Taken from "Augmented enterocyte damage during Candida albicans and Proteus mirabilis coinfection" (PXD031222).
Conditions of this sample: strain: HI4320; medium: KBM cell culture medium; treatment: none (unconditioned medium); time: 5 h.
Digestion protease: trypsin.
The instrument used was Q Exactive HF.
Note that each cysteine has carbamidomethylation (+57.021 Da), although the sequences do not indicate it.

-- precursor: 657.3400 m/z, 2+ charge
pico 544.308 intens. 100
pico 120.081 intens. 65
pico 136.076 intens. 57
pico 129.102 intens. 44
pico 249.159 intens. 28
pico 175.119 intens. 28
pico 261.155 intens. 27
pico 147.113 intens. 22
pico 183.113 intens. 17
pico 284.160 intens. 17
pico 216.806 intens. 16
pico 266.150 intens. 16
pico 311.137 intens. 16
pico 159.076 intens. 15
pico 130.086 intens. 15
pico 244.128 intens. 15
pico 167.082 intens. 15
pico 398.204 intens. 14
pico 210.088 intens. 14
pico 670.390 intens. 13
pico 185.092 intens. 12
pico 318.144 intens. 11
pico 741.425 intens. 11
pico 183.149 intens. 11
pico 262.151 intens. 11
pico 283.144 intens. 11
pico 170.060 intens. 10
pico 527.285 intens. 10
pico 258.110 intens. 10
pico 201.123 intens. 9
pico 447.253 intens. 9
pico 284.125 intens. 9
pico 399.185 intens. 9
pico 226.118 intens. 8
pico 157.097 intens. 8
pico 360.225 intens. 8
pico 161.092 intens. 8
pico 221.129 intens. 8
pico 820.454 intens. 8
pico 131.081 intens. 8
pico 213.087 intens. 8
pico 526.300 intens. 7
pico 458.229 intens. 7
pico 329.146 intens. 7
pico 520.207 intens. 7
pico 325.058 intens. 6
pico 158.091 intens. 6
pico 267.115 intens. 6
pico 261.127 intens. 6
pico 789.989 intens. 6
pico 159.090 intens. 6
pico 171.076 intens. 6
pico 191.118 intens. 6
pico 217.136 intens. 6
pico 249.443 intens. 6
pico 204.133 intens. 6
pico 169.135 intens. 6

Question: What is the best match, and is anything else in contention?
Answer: ASSTFYIPSVNK [99%]

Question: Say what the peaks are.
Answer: y1 at 147.113 | y2 at 261.155 | y3 at 360.225 | y4 at 447.253 | y5 at 544.308 | y7 at 820.454 | b2 at 159.076 | y1-H2O at 129.102 | y1-NH3 at 130.086 | y2-NH3 at 244.128 | y5-H2O at 526.300 | y5-NH3 at 527.285 | b4-H2O at 329.146 | a2 at 131.081 | int(PS-CO) at 157.097 | int(PS-H2O) at 167.082 | int(PS) at 185.092 | int(PSV-H2O) at 266.150 | int(FY-CO) at 283.144 | int(PSV) at 284.160 | int(FY) at 311.137 | int(PSVN) at 398.204 | imm F at 120.081 | imm Y at 136.076